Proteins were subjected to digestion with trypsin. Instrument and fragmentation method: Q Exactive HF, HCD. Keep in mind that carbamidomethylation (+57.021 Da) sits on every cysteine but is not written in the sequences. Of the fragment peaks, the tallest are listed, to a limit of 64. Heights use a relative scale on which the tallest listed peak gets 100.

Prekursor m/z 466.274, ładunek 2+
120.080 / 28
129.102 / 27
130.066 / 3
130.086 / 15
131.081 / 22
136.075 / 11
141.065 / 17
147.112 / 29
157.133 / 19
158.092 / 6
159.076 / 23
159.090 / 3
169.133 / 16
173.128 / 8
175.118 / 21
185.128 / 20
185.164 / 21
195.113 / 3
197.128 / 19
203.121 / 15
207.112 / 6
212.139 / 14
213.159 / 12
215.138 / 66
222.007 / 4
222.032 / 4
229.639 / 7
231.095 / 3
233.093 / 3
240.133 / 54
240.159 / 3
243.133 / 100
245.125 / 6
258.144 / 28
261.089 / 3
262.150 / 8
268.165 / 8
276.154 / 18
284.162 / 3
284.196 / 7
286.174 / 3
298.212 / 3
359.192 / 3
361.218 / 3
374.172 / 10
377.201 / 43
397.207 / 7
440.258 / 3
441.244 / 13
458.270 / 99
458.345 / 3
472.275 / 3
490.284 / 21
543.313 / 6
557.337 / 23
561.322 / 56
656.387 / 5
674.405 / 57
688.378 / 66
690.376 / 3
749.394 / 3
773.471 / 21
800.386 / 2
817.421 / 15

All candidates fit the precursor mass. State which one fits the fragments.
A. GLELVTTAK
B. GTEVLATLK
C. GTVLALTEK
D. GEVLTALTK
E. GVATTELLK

C: GTVLALTEK. Totals of matched b and y ions: 1 for A, 3 for B, 9 for C, 1 for D and 1 for E.

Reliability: 99%
Annotation: 129.10 y1-H2O | 130.09 y1-NH3 | 131.08 a2 | 141.07 b2-H2O | 147.11 y1 | 159.08 b2 | 240.13 b3-H2O | 258.14 b3 | 268.17 internal ALT-H2O | 276.15 y2 | 284.20 internal VLA | 286.17 internal ALT | 298.21 internal LAL | 359.19 y3-H2O | 377.20 y3 | 472.28 y4-H2O | 490.28 y4 | 543.31 y5-H2O | 561.32 y5 | 674.41 y6 | 773.47 y7
Likely co-fragmented peptide: LEMVPVSR (2+), giving 175.12 y1 | 243.13 b2 | 262.15 y2 | 361.22 y3 | 374.17 b3 | 458.27 y4 | 557.34 y5 | 688.38 y6 | 817.42 y7